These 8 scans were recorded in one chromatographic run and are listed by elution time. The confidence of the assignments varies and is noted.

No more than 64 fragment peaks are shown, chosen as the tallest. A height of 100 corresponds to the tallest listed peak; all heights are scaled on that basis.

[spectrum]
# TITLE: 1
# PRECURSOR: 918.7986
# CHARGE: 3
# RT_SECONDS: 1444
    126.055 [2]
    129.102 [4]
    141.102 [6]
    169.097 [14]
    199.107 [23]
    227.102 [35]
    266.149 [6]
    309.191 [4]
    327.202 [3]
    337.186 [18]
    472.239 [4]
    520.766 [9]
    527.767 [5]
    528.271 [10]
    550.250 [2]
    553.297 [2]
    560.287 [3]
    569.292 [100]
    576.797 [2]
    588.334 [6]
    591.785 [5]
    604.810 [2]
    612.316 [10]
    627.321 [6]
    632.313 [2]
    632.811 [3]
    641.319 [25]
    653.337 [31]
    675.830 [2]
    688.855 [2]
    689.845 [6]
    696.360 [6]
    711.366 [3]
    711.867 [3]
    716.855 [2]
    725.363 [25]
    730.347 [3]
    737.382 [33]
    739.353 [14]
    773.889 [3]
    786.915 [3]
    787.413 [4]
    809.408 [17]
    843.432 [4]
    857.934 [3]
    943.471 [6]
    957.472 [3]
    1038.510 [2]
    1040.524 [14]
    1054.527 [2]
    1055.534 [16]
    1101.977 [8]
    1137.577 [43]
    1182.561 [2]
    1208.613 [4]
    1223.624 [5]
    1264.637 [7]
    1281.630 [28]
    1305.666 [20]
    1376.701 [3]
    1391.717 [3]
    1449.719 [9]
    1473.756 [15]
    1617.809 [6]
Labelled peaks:
129.102,y1-H2O
141.102,int(PA-CO)
169.097,int(PA)
199.107,a2
227.102,b2
266.149,int(PAP)
309.191,int(PTK-H2O)
327.202,int(PTK)
337.186,int(PAPA)
472.239,y8++
520.766,y9++
550.250,int(PPPEE)
553.297,b5
560.287,y10-H2O++
569.292,y10++
588.334,y5
591.785,b10++
604.810,y11++
632.313,b11-H2O++
632.811,b11-NH3++
641.319,b11++
653.337,y12++
688.855,y13++
689.845,b12++
716.855,b13-NH3++
725.363,b13++
737.382,y14++
773.889,b14++
786.915,y15++
787.413,y15++ M+1
809.408,b15++
843.432,y23+++
857.934,b16++
943.471,y8
1040.524,y9
1137.577,y10
1182.561,b10
1208.613,y11
1264.637,y23++
1281.630,b11
1305.666,y12
1376.701,y13
1449.719,b13
1473.756,y14
1617.809,b15
ID: PEPTKKEENEVPAPAPPPEEPSKEK, probability 90%
Elemental formula: C121H192N30O43
Theoretical neutral mass: 2753.3760 Da
Share of listed intensity explained: 84%
Bond coverage: 11 of 24
Protein: Myosin-binding protein C, slow-type (MYBPC1, Q00872)
Order not shown by the fragments: P1-E2, P3-K5, K6-E10, P18-E20, P21-K25

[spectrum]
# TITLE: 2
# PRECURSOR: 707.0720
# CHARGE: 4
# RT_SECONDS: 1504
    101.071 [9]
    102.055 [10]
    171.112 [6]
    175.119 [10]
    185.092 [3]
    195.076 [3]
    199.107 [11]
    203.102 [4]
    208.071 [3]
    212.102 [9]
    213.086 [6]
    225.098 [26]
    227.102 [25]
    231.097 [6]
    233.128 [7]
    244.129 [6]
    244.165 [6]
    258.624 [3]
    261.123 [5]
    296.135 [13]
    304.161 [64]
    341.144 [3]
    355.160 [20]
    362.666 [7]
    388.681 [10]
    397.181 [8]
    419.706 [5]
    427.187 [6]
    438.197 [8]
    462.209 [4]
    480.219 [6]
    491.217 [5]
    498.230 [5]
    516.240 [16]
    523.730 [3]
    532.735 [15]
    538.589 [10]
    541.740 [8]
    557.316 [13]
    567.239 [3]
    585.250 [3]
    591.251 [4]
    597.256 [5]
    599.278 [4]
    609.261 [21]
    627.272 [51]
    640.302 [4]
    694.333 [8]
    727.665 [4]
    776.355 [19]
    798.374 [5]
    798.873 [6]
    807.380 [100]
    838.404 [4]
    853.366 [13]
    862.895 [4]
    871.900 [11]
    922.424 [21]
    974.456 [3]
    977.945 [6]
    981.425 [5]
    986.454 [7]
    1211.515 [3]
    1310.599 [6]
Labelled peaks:
101.071,immonium Q
102.055,immonium E
171.112,int(PT-CO)
175.119,y1
185.092,int(PD-CO)
199.107,int(PT)
203.102,int(TT)
213.086,int(PD)
225.098,b2
227.102,int(EP)
231.097,int(TE)
233.128,int(PY-CO)
258.624,y4++
261.123,int(PY)
296.135,b3
304.161,y2
355.160,int(PEQ)
362.666,b7++
388.681,y6++
397.181,b4
427.187,b8++
480.219,b5-H2O
491.217,b9++
498.230,b5
516.240,y4
532.735,b10-H2O++
538.589,y13+++
541.740,b10++
585.250,int(PEQTE)
597.256,b11-H2O++
599.278,a6
609.261,b6-H2O
627.272,b6
640.302,int(PEQRE)
694.333,y11++
776.355,y6
798.374,y13-H2O++
798.873,y13-NH3++
807.380,y13++
853.366,b8
862.895,y14-H2O++
871.900,y14++
922.424,y15++
974.456,y8
977.945,y16-NH3++
981.425,b9
986.454,y16++
1211.515,b11
ID: SHATTEPEQTEPEQREPTPYPDER selected as M+1, probability 90%
Elemental formula: C118H178N34O47
Theoretical neutral mass: 2823.2584 Da
Share of listed intensity explained: 88%
Bond coverage: 16 of 23
Protein: Microtubule-associated protein 1A (MAP1A, P78559)
Order not shown by the fragments: S1-H2, P12-E13, Q14-E16, P17-T18, P19-Y20, P21-D22

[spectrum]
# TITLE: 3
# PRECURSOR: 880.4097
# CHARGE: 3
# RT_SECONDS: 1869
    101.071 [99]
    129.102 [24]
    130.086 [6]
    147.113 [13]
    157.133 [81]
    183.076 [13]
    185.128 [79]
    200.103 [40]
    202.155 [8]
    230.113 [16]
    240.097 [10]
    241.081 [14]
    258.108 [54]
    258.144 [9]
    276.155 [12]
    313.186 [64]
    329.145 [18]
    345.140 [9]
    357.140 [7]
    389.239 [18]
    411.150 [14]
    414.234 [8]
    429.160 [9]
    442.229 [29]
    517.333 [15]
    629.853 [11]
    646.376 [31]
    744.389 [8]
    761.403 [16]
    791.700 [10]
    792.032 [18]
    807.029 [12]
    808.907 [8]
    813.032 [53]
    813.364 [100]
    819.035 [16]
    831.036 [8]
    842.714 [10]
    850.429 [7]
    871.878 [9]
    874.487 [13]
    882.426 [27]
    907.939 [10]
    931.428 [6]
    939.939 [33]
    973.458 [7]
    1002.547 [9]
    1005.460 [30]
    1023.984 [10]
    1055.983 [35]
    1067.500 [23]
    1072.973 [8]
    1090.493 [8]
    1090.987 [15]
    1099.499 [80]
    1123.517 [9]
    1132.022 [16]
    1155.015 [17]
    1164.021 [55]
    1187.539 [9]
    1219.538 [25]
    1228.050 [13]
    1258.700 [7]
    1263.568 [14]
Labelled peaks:
101.071,immonium Q
129.102,y1-H2O
130.086,y1-NH3
147.113,y1
157.133,a2
185.128,b2
200.103,int(AQ)
230.113,int(QE-CO)
240.097,int(QE-H2O)
258.108,int(QE)
258.144,y2-H2O
276.155,y2
313.186,b3
329.145,int(AQE)
345.140,int(QES)
389.239,y3
414.234,a4
442.229,b4
517.333,y4
629.853,y10++
646.376,y5
744.389,y12++
761.403,y6
808.907,y13++
819.035,y20+++
842.714,y21+++
850.429,y14-CH4SO++
874.487,y7
882.426,y14++
907.939,y15-CH4SO++
931.428,y15-NH3++
939.939,y15++
973.458,y16-CH4SO++
1002.547,y8
1005.460,y16++
1023.984,y17-CH4SO++
1055.983,y17++
1067.500,y18-CH4SO++
1090.493,y18-H2O++
1090.987,y18-NH3++
1099.499,y18++
1132.022,y19-CH4SO++
1155.015,y19-H2O++
1164.021,y19++
1219.538,y20-NH3++
1228.050,y20++
1258.700,y10
1263.568,y21++
ID: LAQESTMDM(+15.99)ENDKQQLDEKLEK, probability 99%
Elemental formula: C107H179N29O44S2
Theoretical neutral mass: 2638.2102 Da
Share of listed intensity explained: 80%
Bond coverage: 19 of 21
Protein: Myosin-8 (MYH8, P13535)
Order not shown by the fragments: N11-D12, K13-Q14

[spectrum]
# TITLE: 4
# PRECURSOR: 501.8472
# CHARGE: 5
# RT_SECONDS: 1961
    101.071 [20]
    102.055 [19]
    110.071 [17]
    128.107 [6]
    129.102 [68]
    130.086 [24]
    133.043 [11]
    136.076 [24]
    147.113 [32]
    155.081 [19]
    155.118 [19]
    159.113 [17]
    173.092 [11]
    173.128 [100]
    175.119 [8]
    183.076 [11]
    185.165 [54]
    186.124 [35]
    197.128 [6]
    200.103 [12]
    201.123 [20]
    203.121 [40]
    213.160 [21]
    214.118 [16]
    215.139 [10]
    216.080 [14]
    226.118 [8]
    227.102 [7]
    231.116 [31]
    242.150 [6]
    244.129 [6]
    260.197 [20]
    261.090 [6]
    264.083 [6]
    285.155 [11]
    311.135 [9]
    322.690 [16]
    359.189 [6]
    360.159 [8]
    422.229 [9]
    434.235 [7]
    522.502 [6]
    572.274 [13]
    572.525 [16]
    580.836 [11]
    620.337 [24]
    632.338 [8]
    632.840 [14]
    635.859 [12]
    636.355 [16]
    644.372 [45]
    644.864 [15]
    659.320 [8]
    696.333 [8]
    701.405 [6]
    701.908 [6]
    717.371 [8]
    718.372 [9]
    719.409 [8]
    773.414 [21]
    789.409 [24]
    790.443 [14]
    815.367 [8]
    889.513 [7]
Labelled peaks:
101.071,immonium Q
102.055,immonium E
129.102,y1-H2O
130.086,y1-NH3
136.076,immonium Y
147.113,y1
173.128,a2
201.123,b2
260.197,y2
659.320,y16+++
ID: SLEAQADKYSTKEDKYEEEIK selected as M+1, probability 60%

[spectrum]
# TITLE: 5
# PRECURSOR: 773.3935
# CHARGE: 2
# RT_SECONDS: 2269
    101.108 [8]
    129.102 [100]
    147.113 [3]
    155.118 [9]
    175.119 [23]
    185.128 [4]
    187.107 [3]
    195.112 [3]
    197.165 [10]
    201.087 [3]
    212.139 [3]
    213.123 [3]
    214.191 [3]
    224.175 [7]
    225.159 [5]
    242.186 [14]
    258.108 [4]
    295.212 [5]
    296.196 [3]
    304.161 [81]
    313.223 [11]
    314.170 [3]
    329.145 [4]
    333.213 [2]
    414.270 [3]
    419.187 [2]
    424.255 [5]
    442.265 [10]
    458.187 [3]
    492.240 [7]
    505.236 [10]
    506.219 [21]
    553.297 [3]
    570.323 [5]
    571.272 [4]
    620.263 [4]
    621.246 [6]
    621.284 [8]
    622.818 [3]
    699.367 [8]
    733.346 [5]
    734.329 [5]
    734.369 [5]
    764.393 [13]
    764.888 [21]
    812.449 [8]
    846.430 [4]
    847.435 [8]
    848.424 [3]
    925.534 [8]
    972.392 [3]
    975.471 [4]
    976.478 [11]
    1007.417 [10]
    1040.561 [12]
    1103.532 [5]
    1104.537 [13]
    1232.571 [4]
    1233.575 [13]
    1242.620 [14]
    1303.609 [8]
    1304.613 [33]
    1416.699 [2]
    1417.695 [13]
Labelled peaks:
101.108,a1
175.119,y1
185.128,int(LA)
201.087,int(AE)
214.191,a2
224.175,b2-H2O
225.159,b2-NH3
242.186,b2
258.108,int(EQ)
295.212,b3-H2O
296.196,b3-NH3
304.161,y2
313.223,b3
314.170,int(LAE)
329.145,int(AEQ)
414.270,a4
424.255,b4-H2O
442.265,b4
458.187,int(AEQE)
505.236,y4
553.297,b5-NH3
570.323,b5
620.263,y5
699.367,b6
733.346,y6
812.449,b7
846.430,y7
847.435,y7 M+1
925.534,b8
975.471,y8
976.478,y8 M+1
1040.561,b9
1103.532,y9
1104.537,y9 M+1
1232.571,y10
1233.575,y10 M+1
1303.609,y11
1304.613,y11 M+1
1416.699,y12
1417.695,y12 M+1
ID: KLAEQELLDSNER selected as M+1, probability 65%; or KLAEQELLDSN(+0.98)ER, probability 20%
Protein: Myosin-3 (MYH3, P11055)

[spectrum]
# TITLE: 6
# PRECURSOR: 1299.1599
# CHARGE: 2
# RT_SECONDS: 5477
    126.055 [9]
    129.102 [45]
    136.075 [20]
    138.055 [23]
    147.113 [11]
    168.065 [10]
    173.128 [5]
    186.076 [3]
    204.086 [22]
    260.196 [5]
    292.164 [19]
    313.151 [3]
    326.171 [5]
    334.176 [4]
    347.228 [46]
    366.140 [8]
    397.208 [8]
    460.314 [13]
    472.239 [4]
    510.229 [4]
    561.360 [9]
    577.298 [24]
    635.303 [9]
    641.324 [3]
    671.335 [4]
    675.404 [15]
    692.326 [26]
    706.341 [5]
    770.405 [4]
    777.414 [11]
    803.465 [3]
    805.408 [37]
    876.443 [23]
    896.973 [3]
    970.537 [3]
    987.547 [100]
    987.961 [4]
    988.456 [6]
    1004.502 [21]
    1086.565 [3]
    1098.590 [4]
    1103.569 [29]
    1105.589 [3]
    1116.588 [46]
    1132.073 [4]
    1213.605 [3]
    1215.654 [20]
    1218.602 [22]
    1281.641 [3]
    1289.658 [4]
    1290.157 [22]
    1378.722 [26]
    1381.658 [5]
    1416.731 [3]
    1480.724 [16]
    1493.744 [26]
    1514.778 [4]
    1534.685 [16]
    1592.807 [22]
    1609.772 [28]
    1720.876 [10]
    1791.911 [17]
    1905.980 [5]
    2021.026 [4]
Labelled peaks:
129.102,y1-H2O
136.075,immonium Y
147.113,y1
260.196,y2
292.164,int(YK)
313.151,int(PSQ)
326.171,int(VEP)
334.176,b3
347.228,y3
460.314,y4
472.239,int(KDDI)
561.360,y5
577.298,b5
641.324,int(PSQNTI)
675.404,y6
692.326,b6
777.414,a7
803.465,y7
805.408,b7
876.443,b8
987.547,y9
1004.502,b9
1103.569,b10
1116.588,y10
1132.073,y20++
1213.605,y21++
1215.654,y11
1218.602,b11
1289.658,prec-H2O++
1290.157,prec-NH3++
1378.722,y12
1381.658,b12
1480.724,b13
1493.744,y13
1592.807,y14
1609.772,b14
1720.876,y15
1791.911,y16
ID: GIYKDDIAQVDYVEPSQNTISLK selected as M+1, probability 90%
Elemental formula: C115H182N28O40
Theoretical neutral mass: 2595.3068 Da
Share of listed intensity explained: 81%
Bond coverage: 19 of 22
Protein: Transcription elongation factor SPT5 (SUPT5H, O00267)
Order not shown by the fragments: G1-I2, K4-D5, P15-S16

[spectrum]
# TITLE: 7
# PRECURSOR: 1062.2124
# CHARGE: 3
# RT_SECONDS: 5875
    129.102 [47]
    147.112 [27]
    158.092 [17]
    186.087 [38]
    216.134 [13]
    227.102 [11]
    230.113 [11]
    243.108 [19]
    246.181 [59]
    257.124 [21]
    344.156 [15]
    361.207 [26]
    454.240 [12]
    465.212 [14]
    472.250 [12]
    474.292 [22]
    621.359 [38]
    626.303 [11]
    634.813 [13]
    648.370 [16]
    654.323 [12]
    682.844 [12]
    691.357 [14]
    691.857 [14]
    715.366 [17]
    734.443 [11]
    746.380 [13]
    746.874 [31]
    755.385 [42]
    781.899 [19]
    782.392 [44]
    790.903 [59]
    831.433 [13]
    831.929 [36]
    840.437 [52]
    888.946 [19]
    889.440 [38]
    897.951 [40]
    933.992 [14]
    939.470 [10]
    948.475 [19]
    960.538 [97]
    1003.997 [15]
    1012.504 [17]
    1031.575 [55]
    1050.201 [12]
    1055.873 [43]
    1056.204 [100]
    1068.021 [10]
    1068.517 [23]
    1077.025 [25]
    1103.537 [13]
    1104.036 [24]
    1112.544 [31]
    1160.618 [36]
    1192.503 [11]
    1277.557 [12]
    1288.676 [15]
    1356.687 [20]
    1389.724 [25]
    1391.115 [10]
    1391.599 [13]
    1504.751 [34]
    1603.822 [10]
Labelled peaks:
129.102,y1-H2O
147.112,y1
158.092,a2
186.087,b2
216.134,int(SK)
227.102,int(PE)
230.113,int(TQ)
246.181,y2
257.124,b3
344.156,b4
361.207,y3
454.240,b5-H2O
472.250,b5
474.292,y4
621.359,y5
626.303,b12-NH3++
634.813,b12++
682.844,b13-NH3++
691.357,b13++
691.857,b13++ M+1
715.366,int(PEIFLD)
734.443,y6
746.380,b14-H2O++
746.874,b14-NH3++
755.385,b14++
781.899,b15-H2O++
782.392,b15-NH3++
790.903,b15++
831.433,b16-H2O++
831.929,b16-NH3++
840.437,b16++
888.946,b17-H2O++
889.440,b17-NH3++
897.951,b17++
939.470,b18-H2O++
948.475,b18++
960.538,y8
1003.997,b19-NH3++
1012.504,b19++
1031.575,y9
1055.873,prec-H2O+++
1056.204,prec-NH3+++
1068.021,b20-H2O++
1068.517,b20-NH3++
1077.025,b20++
1103.537,b21-H2O++
1104.036,b21-NH3++
1112.544,b21++
1160.618,y10
1288.676,y11
1356.687,y24++
1389.724,y12
1504.751,y13
1603.822,y14
ID: QGASKPSRPTEEIQAVDTQEAPEIFLDVK selected as M+1, probability 90%
Elemental formula: C138H223N37O49
Theoretical neutral mass: 3182.6095 Da
Share of listed intensity explained: 92%
Bond coverage: 20 of 28
Protein: Titin (TTN, Q8WZ42)
Order not shown by the fragments: Q1-G2, P6-E12, P22-E23

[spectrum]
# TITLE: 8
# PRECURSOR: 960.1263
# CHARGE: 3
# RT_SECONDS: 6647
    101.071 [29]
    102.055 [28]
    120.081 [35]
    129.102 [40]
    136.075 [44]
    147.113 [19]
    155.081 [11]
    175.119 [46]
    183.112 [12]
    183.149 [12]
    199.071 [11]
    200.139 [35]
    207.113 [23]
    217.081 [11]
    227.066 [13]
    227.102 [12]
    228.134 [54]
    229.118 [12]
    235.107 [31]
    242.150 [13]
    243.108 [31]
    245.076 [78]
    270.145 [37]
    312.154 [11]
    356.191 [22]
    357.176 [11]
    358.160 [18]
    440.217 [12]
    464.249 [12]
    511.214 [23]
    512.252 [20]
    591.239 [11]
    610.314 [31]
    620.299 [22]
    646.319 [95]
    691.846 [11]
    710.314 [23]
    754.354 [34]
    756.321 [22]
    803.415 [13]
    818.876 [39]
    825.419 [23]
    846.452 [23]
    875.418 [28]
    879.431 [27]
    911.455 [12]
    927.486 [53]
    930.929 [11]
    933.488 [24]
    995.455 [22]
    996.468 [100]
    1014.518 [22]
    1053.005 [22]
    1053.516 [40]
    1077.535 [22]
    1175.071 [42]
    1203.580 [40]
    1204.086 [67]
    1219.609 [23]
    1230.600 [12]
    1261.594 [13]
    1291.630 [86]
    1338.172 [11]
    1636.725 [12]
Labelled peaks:
101.071,immonium Q
102.055,a1
120.081,immonium F
155.081,int(GP)
175.119,y1
200.139,int(LN-CO)
217.081,a2
227.066,b2-H2O
228.134,int(LN)
229.118,int(DL)
242.150,int(QL)
243.108,int(NQ)
245.076,b2
356.191,int(LNQ)
358.160,b3
440.217,y7++
511.214,b5-H2O
620.299,y5
646.319,y11++
754.354,y13++
756.321,b7-NH3
818.876,y14++
875.418,y15++
879.431,y7
930.929,y16-NH3++
996.468,y17++
1053.005,y18++
1175.071,y20++
1203.580,y21++
1204.086,y21++ M+1
1291.630,y11
ID: EDLNGPFLNQLETDPSLDMKEQSTR selected as M+1, probability 90%
Elemental formula: C121H193N33O46S
Theoretical neutral mass: 2876.3498 Da
Share of listed intensity explained: 61%
Bond coverage: 13 of 24
Protein: Serine/arginine repetitive matrix protein 2 (SRRM2, Q9UQ35)
Order not shown by the fragments: E1-D2, P6-F7, N9-Q10, T13-D14, P15-D18, M19-K20, E21-T24

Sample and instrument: Source species: Homo sapiens. The sample: method: strong cation exchange fractionation; extract: strong cation exchange peptide fraction; fraction: SCX fraction 4. For digestion, trypsin was used. The experiment used HCD for fragmentation.